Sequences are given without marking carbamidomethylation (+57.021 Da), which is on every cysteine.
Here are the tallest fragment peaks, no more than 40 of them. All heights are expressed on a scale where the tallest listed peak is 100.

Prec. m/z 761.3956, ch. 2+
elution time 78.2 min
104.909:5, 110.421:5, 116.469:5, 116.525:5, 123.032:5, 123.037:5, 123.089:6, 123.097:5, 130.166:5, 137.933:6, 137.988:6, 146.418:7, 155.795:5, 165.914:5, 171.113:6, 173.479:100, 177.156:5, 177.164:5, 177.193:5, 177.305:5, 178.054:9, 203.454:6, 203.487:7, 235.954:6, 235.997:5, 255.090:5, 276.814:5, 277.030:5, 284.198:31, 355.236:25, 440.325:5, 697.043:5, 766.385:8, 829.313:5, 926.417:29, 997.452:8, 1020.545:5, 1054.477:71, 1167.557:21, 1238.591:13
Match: AVIAIGACGSSGGVFR
Conf.: 90%
Other possibilities: none close
Mods: only the fixed ones
Formula: C65H108N20O20S
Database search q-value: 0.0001
Protein match: Ech hydrogenase, subunit EchC, putative (DVU_0432, Q72EY6)
Position in protein: 86-101
Annotation:
104.909:5 = ?, 110.421:5 = ?, 116.469:5 = ?, 116.525:5 = ?, 123.032:5 = ?, 123.037:5 = ?, 123.089:6 = ?, 123.097:5 = ?, 130.166:5 = ?, 137.933:6 = ?, 137.988:6 = ?, 146.418:7 = ?, 155.795:5 = ?, 165.914:5 = ?, 171.113:6 = b2+, 173.479:100 = ?, 177.156:5 = ?, 177.164:5 = ?, 177.193:5 = ?, 177.305:5 = ?, 178.054:9 = ?, 203.454:6 = ?, 203.487:7 = ?, 235.954:6 = ?, 235.997:5 = ?, 255.090:5 = ?, 276.814:5 = ?, 277.030:5 = ?, 284.198:31 = b3+, 355.236:25 = b4+, 440.325:5 = ?, 697.043:5 = ?, 766.385:8 = y8+, 829.313:5 = ?, 926.417:29 = y9+, 997.452:8 = y10+, 1020.545:5 = ?, 1054.477:71 = y11+, 1167.557:21 = y12+, 1238.591:13 = y13+

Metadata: In terms of species, the sample is from Nitratidesulfovibrio vulgaris str. Hildenborough. Recorded for this sample: strain: Hildenborough DSM 644; material: whole cell pellet; treatment: no sulfamethoxazole; dose: 0 µM; medium: hydrogen, acetate, sulfate; time: day 31, late stationary phase; extract: tryptic digest of crude extract. Peptides were produced with trypsin as the protease. Instrument used: Orbitrap Fusion. Fragmentation used: HCD.